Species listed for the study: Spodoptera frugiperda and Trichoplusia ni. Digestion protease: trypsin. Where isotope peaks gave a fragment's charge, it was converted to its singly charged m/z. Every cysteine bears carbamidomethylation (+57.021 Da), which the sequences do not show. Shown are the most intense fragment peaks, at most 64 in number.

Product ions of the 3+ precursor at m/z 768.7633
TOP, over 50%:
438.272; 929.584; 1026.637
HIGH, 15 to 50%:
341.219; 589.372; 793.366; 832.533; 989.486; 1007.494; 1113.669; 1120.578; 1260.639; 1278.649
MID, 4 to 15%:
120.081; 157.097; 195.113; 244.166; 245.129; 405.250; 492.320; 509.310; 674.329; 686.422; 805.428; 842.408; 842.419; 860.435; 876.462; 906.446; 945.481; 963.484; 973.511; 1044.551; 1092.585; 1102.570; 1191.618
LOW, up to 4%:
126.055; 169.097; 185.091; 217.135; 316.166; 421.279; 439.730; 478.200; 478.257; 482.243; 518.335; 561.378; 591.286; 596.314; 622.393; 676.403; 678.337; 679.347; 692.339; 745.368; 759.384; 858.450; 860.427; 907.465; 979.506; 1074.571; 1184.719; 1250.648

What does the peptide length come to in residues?
A total of 22 residues.

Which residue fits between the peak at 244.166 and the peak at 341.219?
The gap comes to 97.053. The residue that fits is proline (P), residue mass 97.053.

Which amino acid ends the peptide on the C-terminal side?
The residue is lysine (K).

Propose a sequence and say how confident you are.
  FPAPQHDLTLASPPPLLAPPPK	secure

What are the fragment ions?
[(929.584, "y9"), (1026.637, "y10"), (438.272, "y4"), (989.486, "b9-H2O"), (832.533, "y8"), (1007.494, "b9"), (1260.639, "b12-H2O"), (589.372, "internal PPPLLA"), (1278.649, "b12"), (1120.578, "b10"), (341.219, "y3"), (1113.669, "y11"), (793.366, "b7"), (1191.618, "b11"), (906.446, "b8"), (492.320, "internal PPLLA"), (1102.570, "b10-H2O"), (1092.585, "a10"), (509.310, "y5"), (244.166, "y2"), (120.081, "Imm-F"), (245.129, "b2"), (195.113, "internal PP"), (405.250, "internal PPPL"), (157.097, "internal SP-CO"), (692.339, "internal PQHDLT"), (217.135, "a2"), (622.393, "y6"), (1250.648, "a12"), (979.506, "a9"), (518.335, "internal PPPLL"), (169.097, "internal PA"), (596.314, "b11++"), (316.166, "b3"), (679.347, "b13-H2O++"), (421.279, "internal PPLL"), (185.091, "internal SP"), (678.337, "b6"), (591.286, "internal PQHDL")]

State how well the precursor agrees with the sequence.
The calculated m/z equals 768.7632; accordingly, the error equals +0.1 ppm.